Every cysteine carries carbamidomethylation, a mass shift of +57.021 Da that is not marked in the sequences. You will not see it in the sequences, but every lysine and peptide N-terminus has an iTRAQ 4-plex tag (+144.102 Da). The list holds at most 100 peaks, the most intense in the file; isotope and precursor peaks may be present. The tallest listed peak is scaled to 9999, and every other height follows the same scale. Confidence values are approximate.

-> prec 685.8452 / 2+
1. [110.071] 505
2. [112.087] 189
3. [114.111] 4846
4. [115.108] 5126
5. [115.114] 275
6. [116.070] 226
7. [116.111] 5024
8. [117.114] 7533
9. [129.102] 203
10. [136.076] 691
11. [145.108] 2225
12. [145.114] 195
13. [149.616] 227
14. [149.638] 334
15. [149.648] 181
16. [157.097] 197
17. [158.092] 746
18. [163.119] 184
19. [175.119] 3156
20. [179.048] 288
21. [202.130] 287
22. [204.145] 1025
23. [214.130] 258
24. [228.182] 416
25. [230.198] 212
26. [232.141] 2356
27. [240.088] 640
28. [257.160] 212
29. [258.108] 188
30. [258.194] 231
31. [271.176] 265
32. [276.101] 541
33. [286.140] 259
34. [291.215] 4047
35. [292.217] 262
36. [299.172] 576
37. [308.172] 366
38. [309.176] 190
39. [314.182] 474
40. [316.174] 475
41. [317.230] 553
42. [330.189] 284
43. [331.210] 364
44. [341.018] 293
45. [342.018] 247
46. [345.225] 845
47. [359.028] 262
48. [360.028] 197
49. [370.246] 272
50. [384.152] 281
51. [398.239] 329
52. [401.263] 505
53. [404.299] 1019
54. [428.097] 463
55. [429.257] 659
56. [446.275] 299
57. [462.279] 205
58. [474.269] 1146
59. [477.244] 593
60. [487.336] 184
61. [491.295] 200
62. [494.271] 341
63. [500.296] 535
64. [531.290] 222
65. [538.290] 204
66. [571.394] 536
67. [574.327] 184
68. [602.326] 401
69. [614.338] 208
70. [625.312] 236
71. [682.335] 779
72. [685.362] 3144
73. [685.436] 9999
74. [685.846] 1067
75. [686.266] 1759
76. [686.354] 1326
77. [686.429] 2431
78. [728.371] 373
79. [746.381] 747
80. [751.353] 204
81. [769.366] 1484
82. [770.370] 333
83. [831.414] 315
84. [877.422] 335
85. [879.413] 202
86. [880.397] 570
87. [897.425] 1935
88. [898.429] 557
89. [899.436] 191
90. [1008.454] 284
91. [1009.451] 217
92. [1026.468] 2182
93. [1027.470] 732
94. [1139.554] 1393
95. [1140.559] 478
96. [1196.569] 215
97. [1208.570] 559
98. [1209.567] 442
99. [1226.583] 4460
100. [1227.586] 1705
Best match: SIEQSGMYGVR (firm)
Elemental formula: C55[13C]3H95N16[15N]O19S; Share of listed intensity explained: 56%; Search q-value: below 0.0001; Protein: Protein CEBPZOS (Cebpzos, Q8BTE5); Species: Mus musculus; Neutral mass: 1369.676 Da; Order not shown by the fragments: G9-V10
Annotation: 112.087 -> R-NH3 immonium, 114.111 -> reporter ion, 115.108 -> reporter ion, 115.114 -> reporter ion, 116.111 -> reporter ion, 117.114 -> reporter ion, 129.102 -> internal GV-CO, 136.076 -> Y immonium, 145.108 -> whole tag, 157.097 -> internal GV, 158.092 -> y1-NH3+, 175.119 -> y1+, 204.145 -> a1+, 232.141 -> b1+, 257.160 -> y2-NH3+, 258.108 -> internal EQ, 276.101 -> internal SGM, 314.182 -> y3-NH3+, 317.230 -> a2+, 331.210 -> y3+, 345.225 -> b2+, 446.275 -> a3+, 474.269 -> b3+, 477.244 -> y4-NH3+, 494.271 -> y4+, 602.326 -> b4+, 625.312 -> y5+, 682.335 -> y6+, 685.846 -> precursor++, 686.354 -> precursor++ isotope, 728.371 -> b6-H2O+, 746.381 -> b6+, 751.353 -> y7-H2O+, 769.366 -> y7+, 770.370 -> y7+ isotope, 877.422 -> b7+, 879.413 -> y8-H2O+, 880.397 -> y8-NH3+, 897.425 -> y8+, 898.429 -> y8+ isotope, 899.436 -> y8+ 2nd isotope, 1008.454 -> y9-H2O+, 1009.451 -> y9-H2O+ isotope, 1026.468 -> y9+, 1027.470 -> y9+ isotope, 1139.554 -> y10+, 1140.559 -> y10+ isotope, 1196.569 -> b10+

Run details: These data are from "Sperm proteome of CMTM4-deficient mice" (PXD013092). The sample was prepared from Mus musculus. The sample: material: sperm; itraq mix: Cmtm4 knockout and wild type. Cleaved with trypsin. Tandem mass spectra were obtained on Q Exactive.